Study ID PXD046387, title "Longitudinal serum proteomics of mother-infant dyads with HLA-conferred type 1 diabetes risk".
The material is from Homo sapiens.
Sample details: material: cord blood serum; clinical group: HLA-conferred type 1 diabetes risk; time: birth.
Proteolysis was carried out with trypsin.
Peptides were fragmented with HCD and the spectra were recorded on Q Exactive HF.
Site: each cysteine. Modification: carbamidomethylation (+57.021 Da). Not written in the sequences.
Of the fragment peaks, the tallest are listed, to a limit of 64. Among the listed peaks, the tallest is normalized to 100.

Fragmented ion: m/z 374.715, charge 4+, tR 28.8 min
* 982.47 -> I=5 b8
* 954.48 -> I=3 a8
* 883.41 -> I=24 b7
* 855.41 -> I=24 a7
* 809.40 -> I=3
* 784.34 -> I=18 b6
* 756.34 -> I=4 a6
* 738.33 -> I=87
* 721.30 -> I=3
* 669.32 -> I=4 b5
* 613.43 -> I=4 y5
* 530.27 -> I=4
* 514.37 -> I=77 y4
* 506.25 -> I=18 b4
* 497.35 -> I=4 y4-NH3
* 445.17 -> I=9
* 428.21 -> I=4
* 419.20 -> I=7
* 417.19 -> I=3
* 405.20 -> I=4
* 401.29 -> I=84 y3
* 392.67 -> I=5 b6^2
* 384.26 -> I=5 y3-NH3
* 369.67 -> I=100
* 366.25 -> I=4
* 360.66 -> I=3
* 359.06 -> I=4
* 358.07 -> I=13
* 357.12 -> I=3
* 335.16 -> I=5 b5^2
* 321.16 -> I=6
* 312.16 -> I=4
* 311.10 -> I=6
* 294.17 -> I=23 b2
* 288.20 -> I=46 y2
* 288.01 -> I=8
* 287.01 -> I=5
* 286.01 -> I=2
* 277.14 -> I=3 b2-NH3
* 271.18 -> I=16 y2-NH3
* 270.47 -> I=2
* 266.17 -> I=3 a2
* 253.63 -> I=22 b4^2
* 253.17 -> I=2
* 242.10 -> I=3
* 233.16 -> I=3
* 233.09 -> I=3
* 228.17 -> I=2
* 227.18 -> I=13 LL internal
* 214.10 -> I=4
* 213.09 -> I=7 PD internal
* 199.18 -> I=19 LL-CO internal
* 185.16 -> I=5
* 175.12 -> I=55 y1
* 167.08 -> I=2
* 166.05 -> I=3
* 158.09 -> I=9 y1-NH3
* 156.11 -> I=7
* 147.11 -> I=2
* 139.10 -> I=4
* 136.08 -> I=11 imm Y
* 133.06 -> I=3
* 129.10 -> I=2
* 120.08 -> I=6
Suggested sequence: RHPDYS[Formyl]VVLLLR
Reliability: 0.85
Molecular formula: C68H110N20O18; Calculated monoisotopic mass: 1494.8307 Da; Intensity explained: 60%; Cleavages seen: 9 of 11; From protein: Albumin (ALB, P02768); Position in protein: 361-372; Taxon: Homo sapiens; Neutral mass: 1494.831 Da